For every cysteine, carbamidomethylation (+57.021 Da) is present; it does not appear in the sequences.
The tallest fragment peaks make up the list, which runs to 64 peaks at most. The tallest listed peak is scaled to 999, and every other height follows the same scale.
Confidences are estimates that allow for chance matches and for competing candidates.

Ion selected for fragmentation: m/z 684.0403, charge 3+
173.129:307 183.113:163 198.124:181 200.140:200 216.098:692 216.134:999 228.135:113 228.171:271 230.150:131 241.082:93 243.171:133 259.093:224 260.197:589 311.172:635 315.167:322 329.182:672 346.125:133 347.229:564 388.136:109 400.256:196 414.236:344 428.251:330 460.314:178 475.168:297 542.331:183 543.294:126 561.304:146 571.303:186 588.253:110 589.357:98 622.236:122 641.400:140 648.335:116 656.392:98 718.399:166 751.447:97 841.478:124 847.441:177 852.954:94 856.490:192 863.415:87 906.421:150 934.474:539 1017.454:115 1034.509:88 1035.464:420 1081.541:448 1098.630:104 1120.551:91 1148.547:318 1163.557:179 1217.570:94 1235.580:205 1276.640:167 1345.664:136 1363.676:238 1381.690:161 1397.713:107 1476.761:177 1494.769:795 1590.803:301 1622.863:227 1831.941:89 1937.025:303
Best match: LSQVKPSTKFSEEEISKL, 0.99
Mods: none | Elemental formula: C91H152N22O31 | Monoisotopic mass: 2049.0994 Da | Mass error: -0.2 ppm | Explained intensity: 76% | Bond coverage: 14 of 17 | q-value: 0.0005 | Source protein: Malate dehydrogenase, mitochondrial (mdh-2, O02640) | Residues: 213-230 | Protein's organism: Caenorhabditis elegans | Precursor neutral mass: 2049.099 Da | Order taken from the database: S2-Q3, S7-T8, K17-L18
Assigned peaks: 173.129 a2; 183.113 b2-H2O; 198.124 int. SK-H2O; 200.140 int. QV-CO; 216.098 int. SQ; 216.134 int. SK; 228.135 int. QV; 228.171 int. VK; 230.150 int. TK; 241.082 int. EE-H2O; 243.171 y2-NH3; 259.093 int. EE; 260.197 y2; 311.172 b3-H2O; 315.167 int. SQV; 329.182 b3; 346.125 int. SEE; 347.229 y3; 388.136 int. EEE; 400.256 a4; 414.236 int. KPST; 428.251 b4; 460.314 y4; 475.168 int. SEEE; 561.304 int. PSTKF; 589.357 y5; 648.335 int. PSTKFS; 718.399 y6; 841.478 b8; 847.441 y7; 852.954 y15-NH3++; 934.474 y8; 1081.541 y9; 1098.630 b10-H2O; 1397.713 y12; 1476.761 y13-H2O; 1494.769 y13; 1590.803 b14; 1622.863 y14; 1937.025 y17

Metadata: Material from Caenorhabditis elegans was analysed. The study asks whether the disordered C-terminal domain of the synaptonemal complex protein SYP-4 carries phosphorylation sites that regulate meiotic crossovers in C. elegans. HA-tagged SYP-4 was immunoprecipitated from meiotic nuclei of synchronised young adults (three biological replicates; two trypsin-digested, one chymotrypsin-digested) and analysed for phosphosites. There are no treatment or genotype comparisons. Protease for the digest: chymotrypsin.